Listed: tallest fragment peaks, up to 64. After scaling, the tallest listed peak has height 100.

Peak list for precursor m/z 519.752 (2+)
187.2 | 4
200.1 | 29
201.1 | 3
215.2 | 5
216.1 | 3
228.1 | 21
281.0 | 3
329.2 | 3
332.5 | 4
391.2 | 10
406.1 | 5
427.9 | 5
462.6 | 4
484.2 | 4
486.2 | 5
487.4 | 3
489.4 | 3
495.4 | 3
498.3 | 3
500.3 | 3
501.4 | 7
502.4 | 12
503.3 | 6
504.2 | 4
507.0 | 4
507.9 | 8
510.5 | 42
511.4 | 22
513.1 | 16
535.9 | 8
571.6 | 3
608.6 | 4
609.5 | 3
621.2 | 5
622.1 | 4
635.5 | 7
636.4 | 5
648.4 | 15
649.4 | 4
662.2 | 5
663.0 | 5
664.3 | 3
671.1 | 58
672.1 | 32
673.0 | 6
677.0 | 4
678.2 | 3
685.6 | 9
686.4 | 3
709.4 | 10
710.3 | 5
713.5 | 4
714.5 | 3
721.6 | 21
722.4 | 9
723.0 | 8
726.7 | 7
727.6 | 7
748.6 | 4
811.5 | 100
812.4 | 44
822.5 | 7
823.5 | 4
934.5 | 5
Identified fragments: 811.5 is y6, 812.4 is y6 isotope, 510.5 is parent-18^2, 200.1 is a2, 228.1 is b2, 648.4 is y5, 391.2 is b3, 649.4 is y5 isotope, 500.3 is y4-17
Hits: {"NIYMNLDR": "fairly high, 90%"}
Mods: none | Calculated monoisotopic mass: 1037.4964 Da | Intensity explained: 40% | Cleavages seen: 2 of 7 | Source protein: RNA-binding protein 8A (CHLRE_12g526750v5, A8J5G1) | Neutral mass: 1037.489 Da | Order not fixed by the main ion series: N1-I2, M4-R8

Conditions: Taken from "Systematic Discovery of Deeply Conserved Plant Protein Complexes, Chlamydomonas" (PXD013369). The sample was taken from Chlamydomonas reinhardtii. Sample conditions: run type: fraction series; strain: UTEX 2337 (cell wall-less); material: whole cells; extract: nuclear extract (CelLytic PN kit); method: size exclusion fractionation (BioSep-SEC-s4000), Orbitrap Fusion; fraction: 34. enzyme=trypsin. Fragment m/z values are accurate only to about 0.5.